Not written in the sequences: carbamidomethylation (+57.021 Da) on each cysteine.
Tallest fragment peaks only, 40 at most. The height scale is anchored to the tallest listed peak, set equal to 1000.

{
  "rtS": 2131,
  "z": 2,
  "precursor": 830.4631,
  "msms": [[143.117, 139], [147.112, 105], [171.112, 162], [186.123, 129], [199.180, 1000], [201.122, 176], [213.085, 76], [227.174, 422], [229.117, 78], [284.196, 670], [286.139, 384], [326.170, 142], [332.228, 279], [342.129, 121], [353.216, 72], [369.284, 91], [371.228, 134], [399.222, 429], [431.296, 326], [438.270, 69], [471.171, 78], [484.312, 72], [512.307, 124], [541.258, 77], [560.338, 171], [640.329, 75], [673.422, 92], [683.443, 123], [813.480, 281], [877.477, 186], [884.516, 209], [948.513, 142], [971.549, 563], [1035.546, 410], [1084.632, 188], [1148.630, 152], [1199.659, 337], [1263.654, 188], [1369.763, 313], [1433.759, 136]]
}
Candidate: IIGLDISAGM[Oxidation]LEVGKK
Match confidence: confident, 99%
Other possibilities: none
PTMs: oxidation on M10
Theoretical neutral mass: 1658.9277 Da
Mass error: -9.7 ppm
Share of listed intensity explained: 88%
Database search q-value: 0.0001
Order taken from the database: G9-M10, G14-K15
Identified fragments:
199.180: a2
284.196: b3
971.549: y10-CH4SO
399.222: internal-IGLD
227.174: b2
1035.546: y10
286.139: internal-GLD
1199.659: y12-CH4SO
431.296: y4
1369.763: y14-CH4SO
813.480: y8-CH4SO
332.228: y3
884.516: y9-CH4SO
1263.654: y12
1084.632: y11-CH4SO
877.477: y8
201.122: internal-IS
560.338: y5
171.112: internal-IG
1148.630: y11
948.513: y9
143.117: internal-IG-CO
1433.759: y14
186.123: internal-GK
512.307: b5
147.112: y1
673.422: y6
229.117: internal-LD
484.312: a5

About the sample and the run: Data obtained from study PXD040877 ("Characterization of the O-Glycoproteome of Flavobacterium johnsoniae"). Source organism: Flavobacterium johnsoniae UW101. Protease used: trypsin. These spectra were measured on Orbitrap Fusion Lumos.